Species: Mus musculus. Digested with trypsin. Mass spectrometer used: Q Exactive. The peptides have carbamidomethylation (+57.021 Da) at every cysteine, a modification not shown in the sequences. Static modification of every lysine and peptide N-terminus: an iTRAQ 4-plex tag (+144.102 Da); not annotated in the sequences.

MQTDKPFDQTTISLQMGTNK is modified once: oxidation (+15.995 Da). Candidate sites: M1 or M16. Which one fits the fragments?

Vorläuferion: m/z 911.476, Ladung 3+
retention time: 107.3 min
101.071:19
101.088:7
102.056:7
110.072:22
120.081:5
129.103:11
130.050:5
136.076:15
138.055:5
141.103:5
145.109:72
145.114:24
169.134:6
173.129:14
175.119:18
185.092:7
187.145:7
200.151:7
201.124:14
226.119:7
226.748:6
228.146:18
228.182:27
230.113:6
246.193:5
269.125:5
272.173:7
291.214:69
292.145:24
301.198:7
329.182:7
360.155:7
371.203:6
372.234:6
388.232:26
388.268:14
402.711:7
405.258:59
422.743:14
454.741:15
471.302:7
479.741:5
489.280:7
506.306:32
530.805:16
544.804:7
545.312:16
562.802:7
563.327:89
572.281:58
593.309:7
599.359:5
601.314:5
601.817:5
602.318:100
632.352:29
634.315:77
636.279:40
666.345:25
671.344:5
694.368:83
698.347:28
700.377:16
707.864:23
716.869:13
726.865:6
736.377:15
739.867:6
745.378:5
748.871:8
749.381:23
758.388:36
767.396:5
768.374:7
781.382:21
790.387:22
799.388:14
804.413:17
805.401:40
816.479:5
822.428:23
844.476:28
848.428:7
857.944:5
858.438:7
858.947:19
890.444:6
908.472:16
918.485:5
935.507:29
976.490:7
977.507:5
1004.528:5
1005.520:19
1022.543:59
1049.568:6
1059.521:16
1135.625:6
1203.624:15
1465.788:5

Agreement with b8(2+) at 634.315, y5 at 694.368 and y8 at 1022.543 is found for M1 but not for M16. The answer is M1, corresponding to M(ox)QTDKPFDQTTISLQMGTNK.

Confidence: 90%
Ion assignments: y1 +K at 291.214; y2 +N at 405.258; y3 +T at 506.306; y4 +G at 563.327; y5 +M at 694.368; y6 +Q at 822.428; y7 +L at 935.507; y8 +S at 1022.543; y9 +I at 1135.625; y12 +QTT at 1465.788; b1 +M(ox) at 292.145; b4 +QTD at 636.279; b5 +K at 908.472; b5(2+) at 454.741; b6 +P at 1005.520; b8(2+) +FD at 634.315; b9(2+) +Q at 698.347; b10(2+) +T at 748.871; b11(2+) +T at 799.388; y2-NH3 at 388.232; y3-NH3 at 489.280; y4-H2O at 545.312; y6-H2O at 804.413; y6-NH3 at 805.401; y6-H2O(2+) at 402.711; y7-NH3 at 918.485; y8-H2O at 1004.528; b4-CH4SO at 572.281; b5-CH4SO at 844.476; b8-CH4SO at 1203.624; b10-H2O(2+) at 739.867; b11-H2O(2+) at 790.387; b13-H2O(2+) at 890.444; int IS-CO at 173.129; int IS at 201.124; int QT at 230.113; int SLQ at 329.182; int PFD at 360.155; int DKPF at 632.352; immonium Q at 101.071; immonium F at 120.081; intact tag at 145.109